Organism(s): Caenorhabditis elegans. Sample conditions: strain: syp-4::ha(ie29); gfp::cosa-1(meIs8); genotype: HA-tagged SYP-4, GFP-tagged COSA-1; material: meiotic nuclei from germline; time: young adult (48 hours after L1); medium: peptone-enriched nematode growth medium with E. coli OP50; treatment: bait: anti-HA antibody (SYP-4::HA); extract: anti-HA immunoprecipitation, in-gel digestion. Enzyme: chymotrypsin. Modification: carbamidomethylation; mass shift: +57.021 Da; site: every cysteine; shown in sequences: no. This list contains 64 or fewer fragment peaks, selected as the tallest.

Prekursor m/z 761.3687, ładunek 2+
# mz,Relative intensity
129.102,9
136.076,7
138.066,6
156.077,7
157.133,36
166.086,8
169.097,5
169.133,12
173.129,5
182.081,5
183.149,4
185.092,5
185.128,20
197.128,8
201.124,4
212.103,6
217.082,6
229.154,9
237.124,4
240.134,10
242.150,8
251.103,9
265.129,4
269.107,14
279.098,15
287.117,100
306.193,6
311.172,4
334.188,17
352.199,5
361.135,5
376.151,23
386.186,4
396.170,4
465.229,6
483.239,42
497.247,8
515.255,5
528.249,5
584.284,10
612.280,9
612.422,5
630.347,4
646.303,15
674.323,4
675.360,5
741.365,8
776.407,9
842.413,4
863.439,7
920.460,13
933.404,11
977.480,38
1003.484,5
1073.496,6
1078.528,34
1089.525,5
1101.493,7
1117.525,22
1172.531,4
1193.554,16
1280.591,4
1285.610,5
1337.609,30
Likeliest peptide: ALGSDTGGSTRNPAAF (0.99)
PTMs: none
Chemical formula: C63H100N20O24
Theoretical neutral mass: 1520.7219 Da
Precursor error: +0.6 ppm
Bond coverage: 13 of 15
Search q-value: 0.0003
From protein: Glutamyl-tRNA(Gln) amidotransferase subunit A, mitochondrial (CELE_Y41D4A.6, U4PC78)
Location: 145-160
Protein's organism: Caenorhabditis elegans
Assignments:
ion	m/z
a_2+	157.133
y_1+	166.086
b_2+	185.128
y_2+	237.124
internal PAA	240.134
b_3+	242.150
b_4-H2O+	311.172
internal GSDT	361.135
y_6+	675.360
y_7+	776.407
y_8+	863.439
y_9+	920.460
y_10+	977.480
b_11+	1003.484
y_11+	1078.528
a_12+	1089.525
b_12+	1117.525
y_12+	1193.554
y_13+	1280.591
b_14+	1285.610
y_14+	1337.609